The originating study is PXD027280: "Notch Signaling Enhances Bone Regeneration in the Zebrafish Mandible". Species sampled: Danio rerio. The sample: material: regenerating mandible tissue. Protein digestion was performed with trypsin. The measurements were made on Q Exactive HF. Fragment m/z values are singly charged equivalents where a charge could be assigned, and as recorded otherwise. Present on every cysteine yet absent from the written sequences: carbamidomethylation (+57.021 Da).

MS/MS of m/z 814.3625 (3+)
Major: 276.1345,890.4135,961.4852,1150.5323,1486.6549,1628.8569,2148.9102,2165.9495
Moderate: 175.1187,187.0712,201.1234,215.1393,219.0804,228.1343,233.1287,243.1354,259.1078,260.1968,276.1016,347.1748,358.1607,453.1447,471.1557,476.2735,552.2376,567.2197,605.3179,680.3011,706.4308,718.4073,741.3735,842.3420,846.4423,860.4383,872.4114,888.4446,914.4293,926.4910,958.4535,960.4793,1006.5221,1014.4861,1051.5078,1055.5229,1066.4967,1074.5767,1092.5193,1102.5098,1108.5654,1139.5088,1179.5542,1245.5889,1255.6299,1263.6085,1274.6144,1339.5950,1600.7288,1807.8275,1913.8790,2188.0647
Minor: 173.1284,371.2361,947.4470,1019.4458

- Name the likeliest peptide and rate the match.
  FQQDDAHIFCSMDQIESEIK (prob. 99%)

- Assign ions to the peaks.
  187.07 int DA; 215.14 int IE-CO; 219.08 int SM; 243.14 int IE; 259.11 b2-NH3; 260.20 y2; 276.13 b2; 371.24 y3-H2O; 476.27 y4; 605.32 y5; 718.41 y6; 842.34 b7; 846.44 y7; 961.49 y8; 1019.45 y17++; 1092.52 y9; 1102.51 b9; 1179.55 y10; 1339.60 y11; 1486.65 y12; 1807.83 y15; 2148.91 y18-NH3; 2165.95 y18